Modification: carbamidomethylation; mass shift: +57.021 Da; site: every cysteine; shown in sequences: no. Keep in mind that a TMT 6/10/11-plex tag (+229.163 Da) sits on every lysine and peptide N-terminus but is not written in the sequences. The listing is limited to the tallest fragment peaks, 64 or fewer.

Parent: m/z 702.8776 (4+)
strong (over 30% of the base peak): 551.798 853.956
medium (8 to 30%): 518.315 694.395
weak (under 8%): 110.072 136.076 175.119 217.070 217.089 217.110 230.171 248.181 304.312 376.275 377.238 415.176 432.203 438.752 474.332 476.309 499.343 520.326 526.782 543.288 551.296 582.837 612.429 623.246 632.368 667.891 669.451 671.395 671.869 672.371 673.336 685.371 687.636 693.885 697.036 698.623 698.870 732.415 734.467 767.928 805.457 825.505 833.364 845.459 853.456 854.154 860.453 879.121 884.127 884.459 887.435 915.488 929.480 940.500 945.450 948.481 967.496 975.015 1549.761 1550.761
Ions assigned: 175.119 (y1), 432.203 (y3), 438.752 (y5^2), 551.798 (y7^2), 673.336 (y10^2), 887.435 (y14^2), 377.238 (b1), 476.309 (b2), 518.315 (b5^2), 582.837 (b6^2), 632.368 (b7^2), 667.891 (b8^2), 732.415 (b9^2), 767.928 (b10^2), 853.956 (b12^2), 415.176 (y3-NH3), 543.288 (y7-NH3^2), 698.623 (prec-NH3^4), 671.395 (int(PESK)), 230.171 (intact tag), 698.870 (prec-NH3^4 iso1)
Candidate: FVSKDEVAEAGDPESKPCR (99%)
PTMs: only the fixed ones
Formula: C113[13C]12H201N28[15N]3O39S
Calculated mass: 2807.4732 Da
Share of listed intensity explained: 67%
Protein match: Huntingtin (Htt, P51111)
Measured neutral mass: 2807.481 Da
Residues whose order the peaks leave open: S3-D5, G11-D12, P13-E14, S15-K16, P17-C18

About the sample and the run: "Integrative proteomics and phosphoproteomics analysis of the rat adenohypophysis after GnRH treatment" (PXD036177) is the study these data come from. This one is from Rattus norvegicus. Experimental condition: material: adenohypophysis; multiplexed conditions: negative control and GnRH (gonadorelin) treated. Proteolytic enzyme: trypsin. Fragment spectra were generated by HCD and measured on Q Exactive HF.